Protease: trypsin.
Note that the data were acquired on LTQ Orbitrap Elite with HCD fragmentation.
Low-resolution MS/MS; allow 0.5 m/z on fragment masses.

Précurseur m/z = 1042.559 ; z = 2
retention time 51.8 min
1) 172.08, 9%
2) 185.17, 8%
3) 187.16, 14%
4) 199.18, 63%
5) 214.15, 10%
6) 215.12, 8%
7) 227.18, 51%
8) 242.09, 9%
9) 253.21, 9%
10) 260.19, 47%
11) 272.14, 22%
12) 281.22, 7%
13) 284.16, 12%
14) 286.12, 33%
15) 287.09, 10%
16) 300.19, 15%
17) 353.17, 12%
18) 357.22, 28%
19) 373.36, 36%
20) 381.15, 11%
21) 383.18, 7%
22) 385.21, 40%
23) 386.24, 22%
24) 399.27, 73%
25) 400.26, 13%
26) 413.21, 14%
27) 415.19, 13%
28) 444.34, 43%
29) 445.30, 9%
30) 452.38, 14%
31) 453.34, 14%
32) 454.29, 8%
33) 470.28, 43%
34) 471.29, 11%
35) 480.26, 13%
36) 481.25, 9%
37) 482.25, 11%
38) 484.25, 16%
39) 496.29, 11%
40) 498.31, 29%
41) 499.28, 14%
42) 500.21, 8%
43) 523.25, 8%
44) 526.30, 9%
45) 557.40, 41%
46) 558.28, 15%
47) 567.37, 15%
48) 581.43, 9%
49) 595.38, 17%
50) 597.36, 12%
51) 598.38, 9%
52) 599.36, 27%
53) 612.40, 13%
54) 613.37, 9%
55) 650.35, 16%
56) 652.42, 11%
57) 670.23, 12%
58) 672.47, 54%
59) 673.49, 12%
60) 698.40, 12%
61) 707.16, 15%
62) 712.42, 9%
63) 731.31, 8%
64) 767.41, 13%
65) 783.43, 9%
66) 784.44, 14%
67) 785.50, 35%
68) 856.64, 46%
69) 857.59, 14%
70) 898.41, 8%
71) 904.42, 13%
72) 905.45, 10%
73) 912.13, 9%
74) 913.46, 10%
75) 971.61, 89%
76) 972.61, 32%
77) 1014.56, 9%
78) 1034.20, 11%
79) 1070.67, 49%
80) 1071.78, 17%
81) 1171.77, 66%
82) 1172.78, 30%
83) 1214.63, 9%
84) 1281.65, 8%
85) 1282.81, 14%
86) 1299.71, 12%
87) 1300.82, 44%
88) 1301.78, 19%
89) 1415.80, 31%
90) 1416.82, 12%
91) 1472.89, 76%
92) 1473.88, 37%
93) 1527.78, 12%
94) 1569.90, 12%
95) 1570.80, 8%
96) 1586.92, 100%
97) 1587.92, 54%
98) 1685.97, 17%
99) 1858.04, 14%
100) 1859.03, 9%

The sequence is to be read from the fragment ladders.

The precursor at m/z 1042.559 with charge 2+ has a neutral mass of 2083.103 Da.

y ladder (C-terminus first), start = water + proton (19.018):
y2 260.19: +241.17 = a gap that could be K/Q + L/I
y3 373.36: +113.17 = L/I
y4 444.34: +70.98 = A
y5 557.40: +113.06 = L/I
y6 672.47: +115.07 = D
y7 785.50: +113.03 = L/I
y8 856.64: +71.14 = A
y9 971.61: +114.97 = D
y10 1070.67: +99.06 = V
y11 1171.77: +101.10 = T
y12 1300.82: +129.05 = E
y13 1415.80: +114.98 = D
y14 1472.89: +57.09 = G
y15 1586.92: +114.03 = N
y16 1685.97: +99.05 = V
y18 1858.04: +172.07 = a gap that could be A + T, or D + G
The gap from the last y ion to the whole peptide (MH+) is 226.07, which corresponds to a gap that could be E + P, or L/I + L/I

Starting from a proton (1.007), the b series reads from the N-terminus:
b2 227.18: +226.17 = a gap that could be E + P, or L/I + L/I
b3 284.16: +56.98 = G
b4 399.27: +115.11 = D
b5 498.31: +99.04 = V
b6 612.40: +114.09 = N
b8 784.44: +172.04 = a gap that could be A + T, or D + G
b9 913.46: +129.02 = E
b10 1014.56: +101.10 = T
b(n) 1299.71: +285.15 = a gap that could be E + R, or V + W
b(n) 1527.78: +228.07 = a gap that could be D + L/I, or E + V, or M + P, or N + N

Together the steps give (226.17 Da)GDVNGDETVDALDLAL(241.17 Da), with each open stretch written as its mass. L stands for leucine or isoleucine, which have the same mass.

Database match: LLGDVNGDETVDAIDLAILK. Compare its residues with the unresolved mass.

Gap 226.17 -> LL (226.168)
Gap 241.17 -> LK (241.179)
Total: 2083.105 Da calculated, 2083.103 Da from the precursor.

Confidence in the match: 0.99
Annotated peaks:
  260.19 y2
  373.36 y3
  444.34 y4
  557.40 y5
  672.47 y6
  785.50 y7
  856.64 y8
  971.61 y9
  1070.67 y10
  1171.77 y11
  1300.82 y12
  1415.80 y13
  1472.89 y14
  1586.92 y15
  1685.97 y16
  1858.04 y18
  227.18 b2
  284.16 b3
  399.27 b4
  498.31 b5
  612.40 b6
  784.44 b8
  913.46 b9
  1014.56 b10
  1299.71 b13
  1527.78 b15
  1282.81 y12-H2O
  480.26 b5-H2O
  595.38 b6-NH3
  652.42 b7-NH3
  767.41 b8-NH3
  1281.65 b13-H2O
  199.18 a2
  400.26 b4 isotope
  445.30 y4 isotope
  558.28 y5 isotope
  673.49 y6 isotope
  857.59 y8 isotope
  972.61 y9 isotope
  1071.78 y10 isotope
  1172.78 y11 isotope
  1301.78 y12 isotope
  1416.82 y13 isotope
  1473.88 y14 isotope
  1587.92 y15 isotope
  1859.03 y18 isotope